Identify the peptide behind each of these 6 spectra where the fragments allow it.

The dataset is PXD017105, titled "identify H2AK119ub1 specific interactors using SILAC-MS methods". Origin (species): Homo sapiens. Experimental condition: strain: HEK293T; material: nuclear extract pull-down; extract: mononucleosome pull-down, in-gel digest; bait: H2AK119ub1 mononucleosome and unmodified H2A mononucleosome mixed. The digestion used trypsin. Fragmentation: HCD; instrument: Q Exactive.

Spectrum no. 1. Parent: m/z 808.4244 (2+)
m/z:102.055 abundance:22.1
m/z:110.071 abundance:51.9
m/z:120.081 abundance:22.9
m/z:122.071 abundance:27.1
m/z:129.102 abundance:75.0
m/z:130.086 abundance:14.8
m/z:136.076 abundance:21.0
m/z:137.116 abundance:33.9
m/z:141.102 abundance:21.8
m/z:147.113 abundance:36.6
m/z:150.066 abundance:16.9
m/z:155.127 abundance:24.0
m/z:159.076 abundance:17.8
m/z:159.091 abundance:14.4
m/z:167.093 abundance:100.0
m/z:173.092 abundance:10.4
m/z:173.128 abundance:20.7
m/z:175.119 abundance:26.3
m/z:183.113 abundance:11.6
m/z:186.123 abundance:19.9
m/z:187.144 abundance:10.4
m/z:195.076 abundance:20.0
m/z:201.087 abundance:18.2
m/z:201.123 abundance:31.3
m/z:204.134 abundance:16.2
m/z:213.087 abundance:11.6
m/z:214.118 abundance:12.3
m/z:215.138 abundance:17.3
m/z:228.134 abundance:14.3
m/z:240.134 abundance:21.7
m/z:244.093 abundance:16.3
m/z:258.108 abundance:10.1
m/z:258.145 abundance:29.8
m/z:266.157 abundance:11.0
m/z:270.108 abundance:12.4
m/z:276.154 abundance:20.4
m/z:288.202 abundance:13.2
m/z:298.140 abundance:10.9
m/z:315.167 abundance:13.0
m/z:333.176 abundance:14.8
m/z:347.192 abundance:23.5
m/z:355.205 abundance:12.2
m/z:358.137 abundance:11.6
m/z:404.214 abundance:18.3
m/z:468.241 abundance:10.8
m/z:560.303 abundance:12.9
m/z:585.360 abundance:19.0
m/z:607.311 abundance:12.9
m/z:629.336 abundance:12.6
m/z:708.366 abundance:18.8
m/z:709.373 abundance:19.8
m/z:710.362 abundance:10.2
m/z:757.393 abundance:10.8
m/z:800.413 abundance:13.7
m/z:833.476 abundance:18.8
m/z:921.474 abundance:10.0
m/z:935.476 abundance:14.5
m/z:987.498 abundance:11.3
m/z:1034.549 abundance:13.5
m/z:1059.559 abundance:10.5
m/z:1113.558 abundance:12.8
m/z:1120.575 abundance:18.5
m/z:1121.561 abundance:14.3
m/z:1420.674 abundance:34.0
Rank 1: KGGSWIQE[Carbamidomethyl]INVAEK 0.70
Peak labels:
* 129.102 = y1-H2O
* 147.113 = y1
* 258.145 = y2-H2O
* 347.192 = y3
* 102.055 = immonium E
* 276.154 = y2
* 186.123 = b2
* 130.086 = y1-NH3
* 159.091 = immonium W
* 560.303 = y5
* 629.336 = b6
* 987.498 = y8
* 757.393 = b7

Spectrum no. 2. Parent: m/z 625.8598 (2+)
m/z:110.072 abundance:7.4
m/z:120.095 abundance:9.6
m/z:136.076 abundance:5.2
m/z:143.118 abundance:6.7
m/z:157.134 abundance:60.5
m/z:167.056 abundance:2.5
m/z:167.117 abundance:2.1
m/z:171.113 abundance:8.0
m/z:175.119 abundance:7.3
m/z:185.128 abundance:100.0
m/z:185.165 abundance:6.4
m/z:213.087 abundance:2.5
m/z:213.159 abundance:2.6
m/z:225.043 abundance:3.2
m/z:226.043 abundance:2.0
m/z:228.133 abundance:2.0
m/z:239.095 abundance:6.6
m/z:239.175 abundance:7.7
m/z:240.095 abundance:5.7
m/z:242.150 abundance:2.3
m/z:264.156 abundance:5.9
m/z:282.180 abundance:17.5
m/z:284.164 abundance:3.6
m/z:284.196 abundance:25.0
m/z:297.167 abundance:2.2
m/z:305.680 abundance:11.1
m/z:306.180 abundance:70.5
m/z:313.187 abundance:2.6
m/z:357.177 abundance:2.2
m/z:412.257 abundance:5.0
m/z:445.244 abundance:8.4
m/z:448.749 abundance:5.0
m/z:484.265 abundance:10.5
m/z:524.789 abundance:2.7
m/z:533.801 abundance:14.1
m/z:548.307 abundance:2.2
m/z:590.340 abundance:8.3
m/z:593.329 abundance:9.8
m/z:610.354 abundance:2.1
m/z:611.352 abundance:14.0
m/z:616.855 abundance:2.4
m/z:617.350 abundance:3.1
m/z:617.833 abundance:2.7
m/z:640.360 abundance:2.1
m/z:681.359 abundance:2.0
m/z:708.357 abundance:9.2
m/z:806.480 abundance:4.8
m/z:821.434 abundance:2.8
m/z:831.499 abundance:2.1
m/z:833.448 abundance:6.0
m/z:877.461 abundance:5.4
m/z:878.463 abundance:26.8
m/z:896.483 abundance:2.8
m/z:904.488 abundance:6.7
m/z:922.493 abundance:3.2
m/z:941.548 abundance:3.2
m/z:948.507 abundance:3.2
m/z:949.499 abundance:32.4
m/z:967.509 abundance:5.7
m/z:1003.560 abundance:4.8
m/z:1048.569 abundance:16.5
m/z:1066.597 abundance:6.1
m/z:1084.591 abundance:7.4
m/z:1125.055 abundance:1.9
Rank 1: not identified

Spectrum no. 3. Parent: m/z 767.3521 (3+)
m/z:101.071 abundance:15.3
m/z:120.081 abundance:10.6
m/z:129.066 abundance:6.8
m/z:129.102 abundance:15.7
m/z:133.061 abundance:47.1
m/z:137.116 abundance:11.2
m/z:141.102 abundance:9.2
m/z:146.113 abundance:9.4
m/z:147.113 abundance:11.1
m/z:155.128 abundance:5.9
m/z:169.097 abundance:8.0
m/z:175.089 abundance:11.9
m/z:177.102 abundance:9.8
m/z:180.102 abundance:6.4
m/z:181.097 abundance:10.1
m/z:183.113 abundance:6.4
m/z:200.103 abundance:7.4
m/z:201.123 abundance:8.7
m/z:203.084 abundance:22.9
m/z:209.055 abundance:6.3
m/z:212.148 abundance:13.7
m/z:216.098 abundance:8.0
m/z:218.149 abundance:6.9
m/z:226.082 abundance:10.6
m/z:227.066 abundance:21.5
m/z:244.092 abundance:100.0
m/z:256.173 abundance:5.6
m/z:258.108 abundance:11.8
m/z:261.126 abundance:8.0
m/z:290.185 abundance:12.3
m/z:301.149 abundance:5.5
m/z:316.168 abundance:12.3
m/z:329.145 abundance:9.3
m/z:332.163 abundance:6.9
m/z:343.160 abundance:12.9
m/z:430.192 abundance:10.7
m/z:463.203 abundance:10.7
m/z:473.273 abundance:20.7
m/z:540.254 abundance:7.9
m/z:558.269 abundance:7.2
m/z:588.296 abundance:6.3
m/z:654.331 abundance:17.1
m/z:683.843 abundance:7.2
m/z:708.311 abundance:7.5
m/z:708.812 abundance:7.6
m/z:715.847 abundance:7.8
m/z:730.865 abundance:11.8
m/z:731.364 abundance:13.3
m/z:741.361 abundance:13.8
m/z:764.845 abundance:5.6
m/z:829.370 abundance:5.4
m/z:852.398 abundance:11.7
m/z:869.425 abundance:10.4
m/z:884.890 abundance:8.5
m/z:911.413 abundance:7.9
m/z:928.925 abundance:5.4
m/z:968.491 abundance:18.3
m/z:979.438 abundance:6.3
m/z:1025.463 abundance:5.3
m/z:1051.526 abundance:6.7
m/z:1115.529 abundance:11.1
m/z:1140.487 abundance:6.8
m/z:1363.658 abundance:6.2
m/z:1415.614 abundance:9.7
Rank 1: DQVTAQEIFQDNH[Carbamidomethyl]EDGPTAK 0.45; or DQVTAQEIFQDNHE[Carbamidomethyl]DGPTAK 0.30
Peak labels (top candidate):
* 244.092 = b2
* 227.066 = b2-NH3
* 473.273 = y5
* 129.102 = y1-H2O
* 101.071 = immonium Q
* 343.160 = b3
* 147.113 = y1
* 430.192 = int. TAQE
* 226.082 = b2-H2O
* 120.081 = immonium F
* 1415.614 = y12
* 329.145 = int. AQE
* 201.123 = y2-NH3
* 884.890 = y15-NH3++
* 216.098 = a2
* 911.413 = y8
* 708.812 = y12++ iso1
* 708.311 = y12++
* 218.149 = y2
* 1140.487 = y10
* 979.438 = y17++
* 588.296 = y6
* 764.845 = y13++
* 301.149 = int. TAQ
* 928.925 = y16++
* 829.370 = y14++
* 1025.463 = y9

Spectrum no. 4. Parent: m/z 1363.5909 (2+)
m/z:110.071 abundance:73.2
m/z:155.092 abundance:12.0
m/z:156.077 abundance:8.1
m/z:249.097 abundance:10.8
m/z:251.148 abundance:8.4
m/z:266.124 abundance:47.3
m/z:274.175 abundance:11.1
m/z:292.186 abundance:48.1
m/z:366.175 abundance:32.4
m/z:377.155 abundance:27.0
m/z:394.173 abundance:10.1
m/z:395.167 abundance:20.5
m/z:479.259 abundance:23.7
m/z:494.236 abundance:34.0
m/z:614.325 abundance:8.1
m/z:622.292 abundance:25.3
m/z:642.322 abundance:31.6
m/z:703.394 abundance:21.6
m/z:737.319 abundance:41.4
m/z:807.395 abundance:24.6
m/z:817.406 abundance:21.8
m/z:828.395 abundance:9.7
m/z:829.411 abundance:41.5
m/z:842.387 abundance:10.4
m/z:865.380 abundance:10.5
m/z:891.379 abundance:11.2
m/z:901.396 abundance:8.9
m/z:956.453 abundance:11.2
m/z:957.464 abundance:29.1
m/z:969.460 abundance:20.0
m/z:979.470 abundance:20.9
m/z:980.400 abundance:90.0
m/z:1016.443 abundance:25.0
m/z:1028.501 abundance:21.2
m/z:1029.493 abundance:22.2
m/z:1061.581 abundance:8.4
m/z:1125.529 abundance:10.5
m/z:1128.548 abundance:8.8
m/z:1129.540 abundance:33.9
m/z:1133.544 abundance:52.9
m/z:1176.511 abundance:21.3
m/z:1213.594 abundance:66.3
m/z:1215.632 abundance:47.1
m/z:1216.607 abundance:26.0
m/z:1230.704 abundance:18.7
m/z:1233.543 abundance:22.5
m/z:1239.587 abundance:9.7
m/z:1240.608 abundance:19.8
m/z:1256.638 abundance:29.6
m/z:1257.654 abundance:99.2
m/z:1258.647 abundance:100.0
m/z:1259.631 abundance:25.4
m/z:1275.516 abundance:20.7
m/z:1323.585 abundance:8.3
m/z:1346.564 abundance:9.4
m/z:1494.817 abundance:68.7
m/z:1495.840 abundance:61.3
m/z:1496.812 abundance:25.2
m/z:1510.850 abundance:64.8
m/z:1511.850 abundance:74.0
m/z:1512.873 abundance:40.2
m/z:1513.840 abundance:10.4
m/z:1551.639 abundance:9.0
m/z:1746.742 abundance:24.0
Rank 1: HQEVQDQDPVFQGSDSSGYQSDHK[Label:13C(6)15N(2)] 0.99
Peak labels:
* 980.400 = b8
* 110.071 = immonium H
* 292.186 = y2
* 266.124 = b2
* 737.319 = b6
* 494.236 = b4
* 377.155 = b3-H2O
* 622.292 = b5
* 1016.443 = y9
* 1176.511 = b10
* 1275.516 = y12
* 395.167 = b3
* 274.175 = y2-H2O
* 249.097 = b2-NH3
* 865.380 = b7
* 842.387 = y7
* 1323.585 = b11

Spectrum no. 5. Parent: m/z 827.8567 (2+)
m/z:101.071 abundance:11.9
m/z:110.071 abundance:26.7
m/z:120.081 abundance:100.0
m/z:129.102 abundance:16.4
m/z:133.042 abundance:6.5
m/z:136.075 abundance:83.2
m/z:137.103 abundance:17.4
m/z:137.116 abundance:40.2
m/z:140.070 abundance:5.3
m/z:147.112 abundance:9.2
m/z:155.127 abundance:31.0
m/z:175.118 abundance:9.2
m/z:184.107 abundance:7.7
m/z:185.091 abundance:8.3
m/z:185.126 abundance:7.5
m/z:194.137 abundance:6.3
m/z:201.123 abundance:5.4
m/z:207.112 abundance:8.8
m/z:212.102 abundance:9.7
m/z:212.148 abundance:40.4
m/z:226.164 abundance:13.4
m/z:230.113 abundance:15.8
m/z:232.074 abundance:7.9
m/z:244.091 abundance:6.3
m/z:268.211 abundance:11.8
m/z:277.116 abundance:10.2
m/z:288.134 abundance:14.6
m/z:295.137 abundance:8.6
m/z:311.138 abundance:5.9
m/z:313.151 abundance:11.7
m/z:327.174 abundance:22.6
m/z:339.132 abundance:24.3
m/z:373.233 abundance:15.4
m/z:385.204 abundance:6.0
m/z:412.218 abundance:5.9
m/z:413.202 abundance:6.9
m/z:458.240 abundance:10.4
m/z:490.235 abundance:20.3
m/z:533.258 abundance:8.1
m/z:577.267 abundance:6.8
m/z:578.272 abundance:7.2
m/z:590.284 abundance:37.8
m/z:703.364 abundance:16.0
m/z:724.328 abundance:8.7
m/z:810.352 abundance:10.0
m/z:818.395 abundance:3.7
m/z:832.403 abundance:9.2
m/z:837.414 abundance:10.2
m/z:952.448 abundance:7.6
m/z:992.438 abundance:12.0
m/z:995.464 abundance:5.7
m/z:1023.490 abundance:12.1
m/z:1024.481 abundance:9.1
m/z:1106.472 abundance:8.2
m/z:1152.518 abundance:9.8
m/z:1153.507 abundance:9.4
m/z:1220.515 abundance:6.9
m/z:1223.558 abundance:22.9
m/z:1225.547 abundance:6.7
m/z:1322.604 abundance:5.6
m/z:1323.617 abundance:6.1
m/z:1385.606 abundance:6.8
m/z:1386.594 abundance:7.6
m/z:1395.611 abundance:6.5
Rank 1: ASFENNC[Carbamidomethyl]EIGC[Carbamidomethyl]FAK[Label:13C(6)15N(2)] 0.99
Peak labels:
* 120.081 = immonium F
* 137.116 = y1-H2O
* 590.284 = y5
* 155.127 = y1
* 703.364 = y6
* 373.233 = y3
* 288.134 = b3-H2O
* 226.164 = y2
* 992.438 = y8
* 832.403 = y7
* 1106.472 = y9
* 533.258 = y4
* 1220.515 = y10
* 133.042 = immonium C(cam)

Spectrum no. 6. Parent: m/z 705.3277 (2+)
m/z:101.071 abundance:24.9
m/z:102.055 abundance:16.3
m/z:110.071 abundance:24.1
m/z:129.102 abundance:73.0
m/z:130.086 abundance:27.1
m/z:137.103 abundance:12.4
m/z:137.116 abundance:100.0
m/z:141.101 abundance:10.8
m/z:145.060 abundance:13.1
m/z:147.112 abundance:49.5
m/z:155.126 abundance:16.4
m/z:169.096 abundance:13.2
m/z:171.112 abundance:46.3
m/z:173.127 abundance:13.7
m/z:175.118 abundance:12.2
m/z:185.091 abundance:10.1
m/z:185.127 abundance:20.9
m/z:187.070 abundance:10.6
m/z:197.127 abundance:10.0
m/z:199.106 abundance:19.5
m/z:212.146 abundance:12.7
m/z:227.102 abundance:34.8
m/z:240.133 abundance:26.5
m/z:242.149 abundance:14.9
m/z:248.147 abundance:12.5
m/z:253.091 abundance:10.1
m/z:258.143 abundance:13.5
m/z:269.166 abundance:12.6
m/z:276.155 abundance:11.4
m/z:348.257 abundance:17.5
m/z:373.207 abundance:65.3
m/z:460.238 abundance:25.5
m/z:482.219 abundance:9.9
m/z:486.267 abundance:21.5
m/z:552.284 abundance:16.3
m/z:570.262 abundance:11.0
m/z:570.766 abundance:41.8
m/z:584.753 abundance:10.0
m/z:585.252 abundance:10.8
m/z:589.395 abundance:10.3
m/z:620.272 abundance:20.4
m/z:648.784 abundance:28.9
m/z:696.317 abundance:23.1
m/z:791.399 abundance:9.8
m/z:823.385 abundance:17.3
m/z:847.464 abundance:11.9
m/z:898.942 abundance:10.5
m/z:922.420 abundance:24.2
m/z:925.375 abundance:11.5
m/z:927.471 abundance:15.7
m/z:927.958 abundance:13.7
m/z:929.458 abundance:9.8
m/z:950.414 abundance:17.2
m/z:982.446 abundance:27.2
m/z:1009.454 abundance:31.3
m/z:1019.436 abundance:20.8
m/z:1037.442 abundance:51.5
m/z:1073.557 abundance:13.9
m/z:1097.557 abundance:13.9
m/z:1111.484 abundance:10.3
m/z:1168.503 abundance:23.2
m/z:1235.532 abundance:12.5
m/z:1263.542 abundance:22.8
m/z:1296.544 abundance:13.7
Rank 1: LGAGEGGEASVSPEK with a sodium ion in place of a proton (+21.982 Da); the site is not settled 0.90
Peak labels:
* 129.102 = y1-H2O
* 373.207 = y3
* 1037.442 = b12
* 147.112 = y1
* 171.112 = b2
* 1009.454 = a12
* 648.784 = y14++
* 982.446 = y10
* 130.086 = y1-NH3
* 460.238 = y4
* 922.420 = a11
* 1168.503 = y12
* 696.317 = parent-H2O++
* 1263.542 = b14
* 1019.436 = b12-H2O
* 620.272 = y13++
* 950.414 = b11
* 102.055 = immonium E
* 242.149 = b3
* 258.143 = y2-H2O
* 276.155 = y2
* 585.252 = y12++ iso1
* 1111.484 = y11
* 584.753 = y12++